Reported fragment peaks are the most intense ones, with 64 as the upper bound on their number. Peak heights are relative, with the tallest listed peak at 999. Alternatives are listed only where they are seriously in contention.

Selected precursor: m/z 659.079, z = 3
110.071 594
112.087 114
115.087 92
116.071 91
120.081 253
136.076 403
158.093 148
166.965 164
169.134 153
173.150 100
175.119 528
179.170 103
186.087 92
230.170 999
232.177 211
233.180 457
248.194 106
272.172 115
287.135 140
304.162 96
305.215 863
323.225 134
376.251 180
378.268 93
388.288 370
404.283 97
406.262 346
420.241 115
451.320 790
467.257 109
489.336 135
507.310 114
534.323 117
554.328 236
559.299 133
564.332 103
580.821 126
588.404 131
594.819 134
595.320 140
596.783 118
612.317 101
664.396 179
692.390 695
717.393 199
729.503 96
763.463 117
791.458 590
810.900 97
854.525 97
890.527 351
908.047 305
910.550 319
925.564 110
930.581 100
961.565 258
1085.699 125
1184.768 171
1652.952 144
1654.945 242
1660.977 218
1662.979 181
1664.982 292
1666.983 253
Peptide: (+304.21)-TTGQVVAMK(+304.21)K(+304.21) - confident
Matched intensity: 33%; Protein: Cyclin-dependent kinase 1 (CDK1, P06493); Protein positions: 25-34; Taxon: Homo sapiens; Order taken from the database: M8-K9
Ion assignments: 305.215 whole tag | 451.320 y1 | 692.390 b4 | 791.458 b5 | 890.527 b6 | 406.262 b1 | 961.565 b7 | 664.396 a4 | 1184.768 y5 | 287.135 int TGQ | 1085.699 y4 | 763.463 a5 | 507.310 b2 | 564.332 b3 | 378.268 a1

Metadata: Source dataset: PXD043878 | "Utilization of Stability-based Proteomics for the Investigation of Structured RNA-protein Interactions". Taxonomy: Homo sapiens. Sample conditions: strain: LNCaP; material: nuclear lysate. Enzyme: trypsin. The fragmentation method was HCD, and the measurements were made on Orbitrap Exploris 480.